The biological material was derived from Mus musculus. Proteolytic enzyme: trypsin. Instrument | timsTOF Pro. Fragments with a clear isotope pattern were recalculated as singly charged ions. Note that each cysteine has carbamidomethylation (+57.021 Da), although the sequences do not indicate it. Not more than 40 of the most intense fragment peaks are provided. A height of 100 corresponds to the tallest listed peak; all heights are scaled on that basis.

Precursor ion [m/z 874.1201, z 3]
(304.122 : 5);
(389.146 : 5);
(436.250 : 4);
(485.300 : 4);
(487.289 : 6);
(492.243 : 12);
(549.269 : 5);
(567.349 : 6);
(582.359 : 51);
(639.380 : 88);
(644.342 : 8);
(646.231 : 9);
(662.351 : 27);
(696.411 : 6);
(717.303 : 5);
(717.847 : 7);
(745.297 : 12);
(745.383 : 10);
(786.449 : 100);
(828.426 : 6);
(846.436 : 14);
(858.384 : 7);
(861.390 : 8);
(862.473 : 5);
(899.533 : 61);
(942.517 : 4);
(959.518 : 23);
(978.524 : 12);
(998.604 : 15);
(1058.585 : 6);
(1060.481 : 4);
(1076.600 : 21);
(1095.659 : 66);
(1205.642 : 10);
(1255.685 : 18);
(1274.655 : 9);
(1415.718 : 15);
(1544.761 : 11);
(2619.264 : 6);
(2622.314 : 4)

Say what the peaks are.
{"582.359": "y(6)", "639.380": "y(7) +G", "786.449": "y(8) +F", "899.533": "y(9) +L", "998.604": "y(10) +V", "1095.659": "y(11) +P", "1255.685": "y(12) +C", "1415.718": "y(13) +C", "1544.761": "y(14) +E", "492.243": "b(5)", "549.269": "b(6) +G", "662.351": "b(7) +L", "1076.600": "b(11)", "1205.642": "b(12) +E", "644.342": "b(7)-H2O", "745.383": "b(8)-H2O", "846.436": "b(9)-H2O", "959.518": "b(10)-H2O", "1058.585": "b(11)-H2O", "389.146": "internal VEC"}

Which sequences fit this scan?
FSSAVGLTTIVECCPVLFGPPLAGK, firm

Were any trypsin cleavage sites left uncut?
The peptide contains none.